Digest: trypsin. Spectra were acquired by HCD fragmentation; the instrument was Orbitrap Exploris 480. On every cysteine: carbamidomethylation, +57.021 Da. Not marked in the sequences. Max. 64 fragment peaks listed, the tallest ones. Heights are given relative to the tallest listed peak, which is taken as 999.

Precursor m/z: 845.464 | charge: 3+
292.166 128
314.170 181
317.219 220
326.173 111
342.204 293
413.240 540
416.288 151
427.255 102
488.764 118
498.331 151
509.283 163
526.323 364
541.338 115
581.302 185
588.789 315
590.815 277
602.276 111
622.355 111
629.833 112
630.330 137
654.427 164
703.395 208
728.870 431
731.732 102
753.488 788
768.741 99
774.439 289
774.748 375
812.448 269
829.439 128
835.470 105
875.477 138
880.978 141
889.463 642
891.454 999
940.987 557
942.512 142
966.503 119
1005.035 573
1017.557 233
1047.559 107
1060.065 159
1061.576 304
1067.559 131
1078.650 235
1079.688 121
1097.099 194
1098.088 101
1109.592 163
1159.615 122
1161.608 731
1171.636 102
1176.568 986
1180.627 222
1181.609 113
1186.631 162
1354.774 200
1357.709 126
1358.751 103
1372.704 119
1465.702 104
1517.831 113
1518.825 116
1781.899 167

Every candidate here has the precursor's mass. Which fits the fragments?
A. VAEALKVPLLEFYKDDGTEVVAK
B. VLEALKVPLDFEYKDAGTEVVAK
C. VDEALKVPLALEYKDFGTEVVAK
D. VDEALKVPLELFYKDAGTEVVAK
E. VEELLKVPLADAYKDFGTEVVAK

B, i.e. VLEALKVPLDFEYKDAGTEVVAK. The counts of b and y ions that match are 5 for A, 28 for B, 5 for C, 14 for D and 5 for E.

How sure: secure, 99%
Annotated peaks:
- y_16++, 891.454
- b_7, 753.488
- y_21++, 1161.608
- y_9, 889.463
- y_18++, 1005.035
- y_17++, 940.987
- b_4, 413.240
- y_13++, 728.870
- y_21+++, 774.748
- b_5, 526.323
- y_19++, 1061.576
- b_3, 342.204
- y_8, 774.439
- y_11++, 590.815
- b_10, 1078.650
- y_10, 1017.557
- y_11, 1180.627
- y_3, 317.219
- y_7, 703.395
- b_12, 1354.774
- y_20++, 1097.099
- LEA internal, 314.170
- y_16, 1781.899
- b_6, 654.427
- y_10++, 509.283
- b_20++, 1109.592
- b_19++, 1060.065
- y_4, 416.288
- a_5, 498.331
- b_15++, 880.978
- YK internal, 292.166
- b_13 isotope, 1518.825
- b_13, 1517.831
- PLD internal, 326.173
- LEAL internal, 427.255
- y_20+++, 731.732